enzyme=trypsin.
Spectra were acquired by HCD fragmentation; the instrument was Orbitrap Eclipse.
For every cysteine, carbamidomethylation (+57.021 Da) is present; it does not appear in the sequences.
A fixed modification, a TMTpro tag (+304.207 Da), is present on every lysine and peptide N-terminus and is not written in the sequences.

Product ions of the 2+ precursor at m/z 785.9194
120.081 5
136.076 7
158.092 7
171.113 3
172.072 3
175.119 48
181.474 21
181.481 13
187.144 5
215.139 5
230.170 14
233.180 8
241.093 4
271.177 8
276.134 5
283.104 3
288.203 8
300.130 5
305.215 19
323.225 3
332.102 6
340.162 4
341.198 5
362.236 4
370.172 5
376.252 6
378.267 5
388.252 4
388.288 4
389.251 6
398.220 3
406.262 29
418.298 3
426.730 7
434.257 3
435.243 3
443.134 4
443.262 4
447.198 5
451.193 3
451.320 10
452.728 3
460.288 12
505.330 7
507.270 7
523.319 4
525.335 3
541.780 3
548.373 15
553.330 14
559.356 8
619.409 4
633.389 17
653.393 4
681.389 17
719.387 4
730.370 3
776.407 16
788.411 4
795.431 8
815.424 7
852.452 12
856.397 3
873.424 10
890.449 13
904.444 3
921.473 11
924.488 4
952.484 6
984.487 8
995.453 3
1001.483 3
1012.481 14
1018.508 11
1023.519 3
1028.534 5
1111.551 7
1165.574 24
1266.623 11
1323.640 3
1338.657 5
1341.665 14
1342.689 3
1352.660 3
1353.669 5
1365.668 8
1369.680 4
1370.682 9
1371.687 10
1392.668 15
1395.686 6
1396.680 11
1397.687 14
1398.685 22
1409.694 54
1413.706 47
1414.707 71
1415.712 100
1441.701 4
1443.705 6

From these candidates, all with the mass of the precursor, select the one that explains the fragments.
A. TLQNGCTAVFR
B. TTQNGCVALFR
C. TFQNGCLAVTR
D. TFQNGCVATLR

TFQNGCVATLR, option D. b and y ion matches: 3 for A, 3 for B, 13 for C and 17 for D.

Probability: 99%
Matched peaks: {"175.119": "y1", "406.262": "b1", "1165.574": "y10", "305.215": "tag ion", "681.389": "b3", "776.407": "y7", "553.330": "b2", "1012.481": "b6", "890.449": "y8", "460.288": "y4", "852.452": "b5", "1018.508": "y9", "873.424": "y8-17", "795.431": "b4", "288.203": "y2", "559.356": "y5", "271.177": "y2-17", "984.487": "a6", "158.092": "y1-17", "1111.551": "b7", "389.251": "y3", "332.102": "NGC internal", "120.081": "F immonium", "378.267": "a1", "447.198": "FQNG internal", "300.130": "QNG internal", "719.387": "y6", "443.262": "y4-17", "653.393": "a3", "525.335": "a2", "1001.483": "y9-17", "995.453": "b6-17"}